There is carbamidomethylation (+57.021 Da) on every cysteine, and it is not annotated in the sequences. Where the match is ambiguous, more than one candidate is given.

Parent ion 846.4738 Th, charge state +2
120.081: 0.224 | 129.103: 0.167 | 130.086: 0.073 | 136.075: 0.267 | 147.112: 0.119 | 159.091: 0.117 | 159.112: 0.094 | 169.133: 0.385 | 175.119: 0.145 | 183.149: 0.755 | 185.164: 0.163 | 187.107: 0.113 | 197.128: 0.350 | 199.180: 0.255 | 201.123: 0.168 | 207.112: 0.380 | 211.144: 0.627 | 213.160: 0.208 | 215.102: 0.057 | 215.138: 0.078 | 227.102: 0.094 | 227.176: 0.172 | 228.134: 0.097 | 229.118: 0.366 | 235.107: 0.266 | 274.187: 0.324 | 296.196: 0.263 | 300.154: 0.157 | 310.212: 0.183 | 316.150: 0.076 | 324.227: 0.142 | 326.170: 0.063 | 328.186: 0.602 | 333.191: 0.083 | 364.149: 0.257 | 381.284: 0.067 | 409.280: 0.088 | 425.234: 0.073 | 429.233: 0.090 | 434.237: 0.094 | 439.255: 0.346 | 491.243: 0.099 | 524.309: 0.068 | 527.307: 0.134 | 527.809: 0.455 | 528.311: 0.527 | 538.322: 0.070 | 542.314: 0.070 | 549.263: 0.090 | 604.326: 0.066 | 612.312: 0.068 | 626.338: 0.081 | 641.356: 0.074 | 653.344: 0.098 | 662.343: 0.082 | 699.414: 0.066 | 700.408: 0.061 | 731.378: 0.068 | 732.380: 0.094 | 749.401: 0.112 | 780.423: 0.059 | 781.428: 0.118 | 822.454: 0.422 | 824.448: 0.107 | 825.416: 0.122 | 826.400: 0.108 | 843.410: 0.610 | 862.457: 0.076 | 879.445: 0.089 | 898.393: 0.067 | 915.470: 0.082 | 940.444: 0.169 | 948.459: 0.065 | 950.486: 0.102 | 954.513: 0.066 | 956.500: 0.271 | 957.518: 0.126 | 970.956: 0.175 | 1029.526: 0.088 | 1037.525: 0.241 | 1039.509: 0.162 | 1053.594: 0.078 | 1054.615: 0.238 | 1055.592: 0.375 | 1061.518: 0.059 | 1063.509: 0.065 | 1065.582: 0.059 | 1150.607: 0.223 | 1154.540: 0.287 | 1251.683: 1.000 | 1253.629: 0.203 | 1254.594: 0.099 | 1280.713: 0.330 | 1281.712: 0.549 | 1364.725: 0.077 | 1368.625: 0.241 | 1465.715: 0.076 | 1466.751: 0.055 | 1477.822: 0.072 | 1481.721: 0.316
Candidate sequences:
- IDVLPVVLPAEAWNR [firm]
Modified residues: none
Chemical formula: C79H126N20O21
Bonds covered: 7 of 14
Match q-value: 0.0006
Observed mass: 1690.933 Da
Residues whose order the peaks leave open: I1-D2, P9-N14
Assigned peaks:
* 175.119 = y1
* 843.410 = y7
* 956.500 = y8
* 1251.683 = y11
* 229.118 = b2
* 328.186 = b3
* 538.322 = b5
* 781.428 = y14-NH3²⁺
* 201.123 = a2
* 296.196 = int PVV
* 310.212 = int VLP
* 409.280 = int VLPV
* 159.091 = immonium W

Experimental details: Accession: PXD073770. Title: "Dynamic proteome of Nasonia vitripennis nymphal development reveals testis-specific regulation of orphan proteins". The origin of the sample is Nasonia vitripennis. Digestion of the proteins employed trypsin. Acquisition instrument: Q Exactive HF.